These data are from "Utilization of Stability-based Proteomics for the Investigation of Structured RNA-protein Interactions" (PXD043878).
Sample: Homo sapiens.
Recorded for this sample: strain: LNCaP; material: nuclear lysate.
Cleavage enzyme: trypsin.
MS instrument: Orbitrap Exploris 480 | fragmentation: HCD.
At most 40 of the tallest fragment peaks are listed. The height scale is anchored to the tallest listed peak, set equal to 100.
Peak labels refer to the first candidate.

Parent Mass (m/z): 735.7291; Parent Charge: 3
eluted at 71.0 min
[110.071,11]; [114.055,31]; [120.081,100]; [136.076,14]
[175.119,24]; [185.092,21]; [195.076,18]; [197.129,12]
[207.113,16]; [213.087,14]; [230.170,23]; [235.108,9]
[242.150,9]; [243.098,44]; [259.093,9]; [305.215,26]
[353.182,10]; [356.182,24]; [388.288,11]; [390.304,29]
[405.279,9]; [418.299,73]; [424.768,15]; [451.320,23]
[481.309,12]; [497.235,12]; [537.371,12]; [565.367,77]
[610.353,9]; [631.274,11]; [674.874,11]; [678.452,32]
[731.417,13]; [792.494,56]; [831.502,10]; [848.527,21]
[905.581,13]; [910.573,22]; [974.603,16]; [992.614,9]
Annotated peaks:
114.055,b1
175.119,y1
243.098,b2
305.215,whole tag
356.182,b3
424.768,y5²⁺
481.309,y6²⁺
610.353,y8²⁺
631.274,b5
674.874,y9²⁺
731.417,y10²⁺
831.502,y5-NH3
848.527,y5
Top candidate: (ac)-AELQM(ox)LLEEEIPSGK(tmtpro)R (prob. 99%)
Mods: acetylation on the N-terminus, oxidation on M5 and a TMTpro tag on K15
Molecular formula: C89[13C]7H162N22[15N]2O32S
Calculated mass: 2204.1683 Da
Precursor mass error: -1.3 ppm
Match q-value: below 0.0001
Protein's organism: Homo sapiens
Order not shown by the fragments: Q4-M5, P12-K15